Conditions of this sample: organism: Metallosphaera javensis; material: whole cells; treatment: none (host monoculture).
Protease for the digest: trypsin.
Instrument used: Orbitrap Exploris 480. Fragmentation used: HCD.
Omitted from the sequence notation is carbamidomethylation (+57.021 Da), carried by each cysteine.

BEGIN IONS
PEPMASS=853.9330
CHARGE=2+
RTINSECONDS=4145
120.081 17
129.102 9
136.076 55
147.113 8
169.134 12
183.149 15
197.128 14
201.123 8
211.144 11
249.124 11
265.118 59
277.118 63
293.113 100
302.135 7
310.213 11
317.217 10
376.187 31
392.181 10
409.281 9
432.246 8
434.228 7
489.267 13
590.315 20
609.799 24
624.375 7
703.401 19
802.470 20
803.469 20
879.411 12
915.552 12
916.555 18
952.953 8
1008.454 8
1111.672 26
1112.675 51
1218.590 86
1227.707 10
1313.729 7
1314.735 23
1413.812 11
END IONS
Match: FEVIPLEGSHYYPR
Confidence in the match: 70%
Measured neutral mass: 1705.851 Da
Ion assignments: 120.08 [immonium F], 136.08 [immonium Y], 249.12 [a2+], 277.12 [b2+], 310.21 [internal VIP], 376.19 [b3+], 489.27 [b4+], 609.80 [y10++], 879.41 [y7+], 1008.45 [y8+], 1218.59 [y10+]